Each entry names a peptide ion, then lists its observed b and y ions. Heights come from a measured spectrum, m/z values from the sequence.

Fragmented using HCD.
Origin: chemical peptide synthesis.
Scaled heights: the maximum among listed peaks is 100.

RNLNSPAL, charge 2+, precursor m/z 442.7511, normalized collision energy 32
585.3104[100] b5
753.4002[45] b7
132.1019[29] y1
498.2783[24] b4
300.1918[16] y3
293.1588[11] b5^2
384.2354[7] b3
271.1513[5] b2
203.1390[3] y2
249.6428[3] b4^2
682.3631[3] b6
377.2037[2] b7^2
387.2238[2] y4

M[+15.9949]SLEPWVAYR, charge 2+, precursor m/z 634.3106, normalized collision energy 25
791.4199[100] y6
920.4625[31] y7
235.0747[27] b2
348.1588[27] b3
477.2014[25] b4
409.2194[14] y3
1033.5465[14] y8
396.2136[12] y6^2
1120.5786[6] y9
508.2878[5] y4
338.1823[4] y2
694.3671[4] y5
859.4019[3] b7
175.1190[2] y1

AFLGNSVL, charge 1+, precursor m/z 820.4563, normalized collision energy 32
219.1128[100] b2
590.2933[37] b6
332.1969[32] b3
389.2183[23] b4
503.2613[15] b5
689.3617[13] b7
231.1703[12] y2
602.3508[9] y6

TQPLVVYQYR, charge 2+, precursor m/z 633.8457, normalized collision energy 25
1037.5779[100] y8
519.2925[90] y8^2
230.1135[49] b2
827.4410[19] y6
728.3726[18] y5
629.3042[10] y4
940.5251[5] y7
466.2408[3] y3
539.3188[3] b5
440.2504[2] b4
327.1663[1] b3
338.1823[1] y2
638.3872[1] b6

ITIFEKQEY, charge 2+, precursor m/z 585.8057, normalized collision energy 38
215.1390[100] b2
182.0812[59] y1
567.2773[56] y4
843.3883[33] y6
696.3199[23] y5
439.1823[15] y3
956.4724[8] y7
860.4876[6] b7
1057.5200[4] y8
328.2231[2] b3
475.2915[2] b4
604.3341[2] b5

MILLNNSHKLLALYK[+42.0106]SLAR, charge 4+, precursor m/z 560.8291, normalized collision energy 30
446.2722[100] y4
616.3777[61] y5
779.4410[50] y6
245.1318[45] b2
390.2242[23] y6^2
885.5047[20] y15^2
666.0616[19] y17^3
358.2159[17] b3
359.2401[17] y3
246.1561[14] y2
963.5622[14] y8
308.6925[12] y5^2
892.5251[12] y7
674.8921[10] b12^2
731.4341[10] b13^2
175.1190[9] y1
595.3688[8] y10^2
628.3669[8] y16^3
446.7662[7] y7^2
538.8268[4] y9^2
590.6722[4] y15^3
828.4832[4] y14^2
942.0467[4] y16^2
397.2483[3] y10^3
482.2847[3] y8^2
703.7563[3] y18^3
812.9658[3] b14^2
1076.6462[3] y9
582.8315[2] b10^2

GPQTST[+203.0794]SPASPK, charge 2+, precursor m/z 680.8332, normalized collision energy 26
1078.5262[100] y9
977.4786[98] y8
244.1656[94] y2
890.4465[85] y7
499.2875[73] y5
155.0815[68] b2
384.1878[66] b4
283.1401[61] b3
471.2198[57] b5
586.3195[27] y6

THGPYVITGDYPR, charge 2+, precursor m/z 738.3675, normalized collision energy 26
1237.6212[100] y11
239.1139[75] b2
1180.5997[29] y10
296.1353[22] b3
687.8437[22] y12^2
435.2350[19] y3
821.4152[18] y7
708.3311[13] y6
1041.5000[9] b10
655.3198[8] b6
920.4836[6] y8
607.2834[5] y5
619.3142[5] y11^2
768.4039[5] b7
272.1717[3] y2
556.2514[3] b5
590.8035[2] y10^2
1083.5470[2] y9
1204.5634[2] b11
175.1190[1] y1
869.4516[1] b8